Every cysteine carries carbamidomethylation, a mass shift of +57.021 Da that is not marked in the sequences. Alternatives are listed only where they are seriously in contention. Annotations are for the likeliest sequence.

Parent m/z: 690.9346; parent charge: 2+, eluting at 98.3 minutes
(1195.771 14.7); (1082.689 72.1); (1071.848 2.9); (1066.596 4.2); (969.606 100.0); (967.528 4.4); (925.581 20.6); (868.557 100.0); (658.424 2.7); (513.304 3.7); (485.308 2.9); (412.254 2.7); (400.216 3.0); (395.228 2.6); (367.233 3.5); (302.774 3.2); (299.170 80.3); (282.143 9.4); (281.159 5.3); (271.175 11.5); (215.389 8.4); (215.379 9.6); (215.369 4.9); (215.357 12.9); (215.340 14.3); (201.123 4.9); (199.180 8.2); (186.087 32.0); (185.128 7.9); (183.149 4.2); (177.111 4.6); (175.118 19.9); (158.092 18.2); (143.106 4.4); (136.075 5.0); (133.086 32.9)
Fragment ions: 175.118 -> y1 +R; 658.424 -> y6; 868.557 -> y8 +PL; 969.606 -> y9 +T; 485.308 -> y9^2; 1082.689 -> y10 +I; 1195.771 -> y11 +L; 186.087 -> b2 +NA; 299.170 -> b3 +L; 412.254 -> b4 +I; 513.304 -> b5 +T; 281.159 -> b3-H2O; 282.143 -> b3-NH3; 395.228 -> b4-NH3; 158.092 -> a2; 271.175 -> a3; 185.128 -> internal AL; 201.123 -> internal TV
Possible identities: {"NALITPLTVLGLR": 0.35, "NALITPITVIGLR": 0.30, "NALITPITVLGLR": 0.30}
Mass alone cannot separate the I and L versions.

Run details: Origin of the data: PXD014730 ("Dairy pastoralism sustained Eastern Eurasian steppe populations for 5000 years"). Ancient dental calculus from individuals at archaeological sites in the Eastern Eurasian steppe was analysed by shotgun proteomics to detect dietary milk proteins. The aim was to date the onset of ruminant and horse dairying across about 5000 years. The sample: organism: Homo sapiens (ancient); material: dental calculus; extract: demineralized, SP3 protein extraction. The proteins underwent trypsin digestion. These spectra were measured on Q Exactive.